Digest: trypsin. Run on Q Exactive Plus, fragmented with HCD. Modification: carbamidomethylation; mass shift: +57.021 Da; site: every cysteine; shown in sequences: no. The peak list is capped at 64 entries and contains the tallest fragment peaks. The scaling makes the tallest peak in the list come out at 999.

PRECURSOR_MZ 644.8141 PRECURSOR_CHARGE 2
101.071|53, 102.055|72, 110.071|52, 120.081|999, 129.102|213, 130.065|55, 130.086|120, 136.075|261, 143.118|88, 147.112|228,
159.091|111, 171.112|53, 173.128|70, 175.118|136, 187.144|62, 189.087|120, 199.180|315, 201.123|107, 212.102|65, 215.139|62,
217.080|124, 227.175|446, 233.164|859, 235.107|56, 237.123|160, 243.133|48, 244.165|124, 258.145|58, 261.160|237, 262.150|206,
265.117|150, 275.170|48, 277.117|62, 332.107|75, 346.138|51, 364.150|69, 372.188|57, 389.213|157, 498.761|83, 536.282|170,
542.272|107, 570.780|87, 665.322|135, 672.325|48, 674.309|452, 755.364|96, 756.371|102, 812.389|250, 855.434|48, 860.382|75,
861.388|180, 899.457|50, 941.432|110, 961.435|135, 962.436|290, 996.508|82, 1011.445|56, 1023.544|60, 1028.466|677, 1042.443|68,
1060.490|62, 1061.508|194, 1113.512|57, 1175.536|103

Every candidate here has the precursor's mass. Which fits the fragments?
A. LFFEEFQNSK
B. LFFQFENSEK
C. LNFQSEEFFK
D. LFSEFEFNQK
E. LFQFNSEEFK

LFSEFEFNQK, candidate D. b and y ions with a match: 5 for A, 6 for B, 3 for C, 10 for D and 6 for E.

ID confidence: near certain
Assignments:
| m/z | ion |
|---|---|
| 147.112 | y1 |
| 275.170 | y2 |
| 389.213 | y3 |
| 536.282 | y4 |
| 665.322 | y5 |
| 812.389 | y6 |
| 941.432 | y7 |
| 1028.466 | y8 |
| 1175.536 | y9 |
| 261.160 | b2 |
| 129.102 | y1-H2O |
| 130.086 | y1-NH3 |
| 258.145 | y2-NH3 |
| 372.188 | y3-NH3 |
| 1011.445 | y8-NH3 |
| 233.164 | a2 |
| 189.087 | SE-CO internal |
| 217.080 | SE internal |
| 235.107 | FS internal |
| 277.117 | EF internal |
| 346.138 | FSE-H2O internal |
| 364.150 | FSE internal |
| 101.071 | Imm-Q |
| 102.055 | Imm-E |
| 120.081 | Imm-F |